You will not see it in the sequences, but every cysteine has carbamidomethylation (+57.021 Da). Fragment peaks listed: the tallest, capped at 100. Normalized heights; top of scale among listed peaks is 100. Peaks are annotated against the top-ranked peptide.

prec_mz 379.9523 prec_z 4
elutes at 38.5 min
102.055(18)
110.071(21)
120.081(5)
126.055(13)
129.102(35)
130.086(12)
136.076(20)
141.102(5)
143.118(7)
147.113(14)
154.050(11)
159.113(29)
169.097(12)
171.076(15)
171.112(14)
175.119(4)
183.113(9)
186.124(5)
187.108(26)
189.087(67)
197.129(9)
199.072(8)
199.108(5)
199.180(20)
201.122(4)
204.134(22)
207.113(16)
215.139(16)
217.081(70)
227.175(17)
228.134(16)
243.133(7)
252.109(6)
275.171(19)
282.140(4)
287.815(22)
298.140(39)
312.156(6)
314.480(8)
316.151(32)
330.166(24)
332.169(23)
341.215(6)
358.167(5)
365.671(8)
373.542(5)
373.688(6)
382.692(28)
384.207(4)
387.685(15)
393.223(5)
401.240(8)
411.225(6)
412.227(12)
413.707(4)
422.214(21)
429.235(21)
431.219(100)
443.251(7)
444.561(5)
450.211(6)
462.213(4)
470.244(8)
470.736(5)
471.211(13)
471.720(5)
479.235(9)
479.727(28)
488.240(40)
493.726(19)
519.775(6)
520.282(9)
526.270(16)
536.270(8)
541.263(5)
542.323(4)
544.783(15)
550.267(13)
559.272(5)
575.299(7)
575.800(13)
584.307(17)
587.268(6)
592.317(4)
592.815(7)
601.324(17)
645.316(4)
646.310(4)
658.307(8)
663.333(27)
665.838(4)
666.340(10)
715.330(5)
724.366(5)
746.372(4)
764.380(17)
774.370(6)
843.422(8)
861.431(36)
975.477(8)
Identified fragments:
147.113,y_1
204.134,y_2
275.171,y_3
412.227,y_4
526.270,y_5
663.333,y_6
332.169,y_6++
764.380,y_7
382.692,y_7++
861.431,y_8
431.219,y_8++
287.815,y_8+++
975.477,y_9
488.240,y_9++
544.783,y_10++
601.324,y_11++
187.108,b_2
316.151,b_3
429.235,b_4
542.323,b_5
129.102,y_1-H2O
130.086,y_1-NH3
186.124,y_2-H2O
646.310,y_6-NH3
746.372,y_7-H2O
373.688,y_7-H2O++
843.422,y_8-H2O
422.214,y_8-H2O++
479.235,y_9-H2O++
479.727,y_9-NH3++
536.270,y_10-NH3++
592.317,y_11-H2O++
592.815,y_11-NH3++
169.097,b_2-H2O
298.140,b_3-H2O
411.225,b_4-H2O
159.113,a_2
401.240,a_4
171.112,internal PT-CO
189.087,internal SE-CO
199.072,internal SE-H2O
199.108,internal PT
199.180,internal LL-CO
215.139,internal EL-CO
217.081,internal SE
227.175,internal LL
228.134,internal LN
243.133,internal EL
252.109,internal HN
312.156,internal SEL-H2O
330.166,internal SEL
341.215,internal LLN
443.251,internal SELL
450.211,internal NPTH
587.268,internal PTHNH
658.307,internal PTHNHA
102.055,imm E
110.071,imm H
Match: VSELLNPTHNHAGK [99%]
Modified residues: none | Formula: C65H105N21O21 | Calculated mass: 1515.7794 Da | Matched intensity: 76% | Neutral mass: 1515.780 Da | Residues whose order the peaks leave open: V1-S2

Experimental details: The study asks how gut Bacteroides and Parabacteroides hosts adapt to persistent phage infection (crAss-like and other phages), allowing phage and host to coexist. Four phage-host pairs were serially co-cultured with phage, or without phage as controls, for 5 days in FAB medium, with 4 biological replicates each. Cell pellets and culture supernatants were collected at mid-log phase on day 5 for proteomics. The proteins had been digested by trypsin. Instrument and fragmentation method: Orbitrap Exploris 480, HCD.